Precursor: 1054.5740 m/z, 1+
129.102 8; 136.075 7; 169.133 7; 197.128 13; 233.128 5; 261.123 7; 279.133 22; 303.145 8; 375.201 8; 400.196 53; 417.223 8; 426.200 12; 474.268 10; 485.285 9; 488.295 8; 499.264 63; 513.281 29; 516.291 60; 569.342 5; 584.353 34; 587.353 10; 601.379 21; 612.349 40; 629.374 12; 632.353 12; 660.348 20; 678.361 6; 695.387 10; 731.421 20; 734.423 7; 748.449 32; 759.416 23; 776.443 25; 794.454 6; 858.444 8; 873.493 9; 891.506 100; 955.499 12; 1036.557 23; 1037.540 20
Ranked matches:
1) VPYRIFPY	0.99
PTMs: none; Calculated mass: 1053.5648 Da; Matched intensity: 56%; Bond coverage: 7 of 7; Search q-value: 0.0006; Protein: Delta(14)-sterol reductase LBR (LBR, Q14739); Order not shown by the fragments: none
Fragment ions:
136.075  imm Y
169.133  a2
197.128  b2
261.123  y2-18
279.133  y2
417.223  int PYR
426.200  y3
488.295  a4
499.264  b4-17
516.291  b4
601.379  a5
612.349  b5-17
629.374  b5
678.361  y5-17
695.387  y5
748.449  a6
759.416  b6-17
776.443  b6
858.444  y6
873.493  b7
955.499  y7
1036.557  precursor-18
1037.540  precursor-17

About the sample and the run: The sample: organism: Homo sapiens infected with Mycobacterium bovis BCG; strain: THP-1; material: macrophage-like cells (PMA-differentiated); treatment: infection with BCG-GFP; extract: HLA class I-bound peptides (W6/32 immunoprecipitation); fraction: pooled odd HPLC fractions. Measurement was carried out with no protease digestion. Measured on Orbitrap Fusion Lumos.